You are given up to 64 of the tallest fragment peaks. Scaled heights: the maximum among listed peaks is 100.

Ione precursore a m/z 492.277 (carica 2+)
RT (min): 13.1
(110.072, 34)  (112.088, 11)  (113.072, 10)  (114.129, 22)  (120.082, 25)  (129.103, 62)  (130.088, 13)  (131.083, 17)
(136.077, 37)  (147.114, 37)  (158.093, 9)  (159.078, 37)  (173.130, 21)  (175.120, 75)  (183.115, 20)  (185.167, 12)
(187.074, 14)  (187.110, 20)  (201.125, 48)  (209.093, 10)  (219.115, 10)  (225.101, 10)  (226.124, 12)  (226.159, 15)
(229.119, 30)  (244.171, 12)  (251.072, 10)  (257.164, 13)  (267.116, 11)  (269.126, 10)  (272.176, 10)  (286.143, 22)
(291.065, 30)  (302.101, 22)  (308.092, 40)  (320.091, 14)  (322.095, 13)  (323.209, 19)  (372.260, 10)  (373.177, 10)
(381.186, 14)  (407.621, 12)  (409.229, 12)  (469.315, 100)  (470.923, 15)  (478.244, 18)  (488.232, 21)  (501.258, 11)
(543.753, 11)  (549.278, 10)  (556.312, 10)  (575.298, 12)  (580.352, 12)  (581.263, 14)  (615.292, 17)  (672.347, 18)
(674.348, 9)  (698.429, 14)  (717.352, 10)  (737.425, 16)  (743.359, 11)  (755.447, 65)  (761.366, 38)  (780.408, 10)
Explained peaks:
ion	m/z
y1	147.114
y3	372.260
y4	469.315
y6	698.429
y7	755.447
b2	229.119
b3	286.143
y1-H2O	129.103
y1-NH3	130.088
y5-NH3	580.352
y7-H2O	737.425
a2	201.125
internal PPK	323.209
Candidate: [Formyl]-SLGTQPPKK
Certainty: tentative, 55%
Alternative assignments: S[Formyl]LGTQPPKK, doubtful, 30%
Taxon: Homo sapiens
Neutral mass: 982.539 Da

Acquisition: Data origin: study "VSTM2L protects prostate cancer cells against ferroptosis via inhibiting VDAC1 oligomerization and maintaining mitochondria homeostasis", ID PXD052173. Sample source (organism): Homo sapiens. Anti-Flag immunoprecipitation with protein A/G agarose from LNCaP lysates, SDS-PAGE, Coomassie staining, excision of differential bands, in-gel digestion; LC-MS/MS on Q Exactive HF. Sample details: strain: LNCaP; material: cells; health: prostate cancer; genotype: overexpression of Flag-VDAC1; treatment: anti-Flag pull-down of VDAC1; extract: anti-Flag immunoprecipitate, gel bands. The proteins underwent trypsin digestion. Fragmentation by HCD; spectra measured on Q Exactive HF.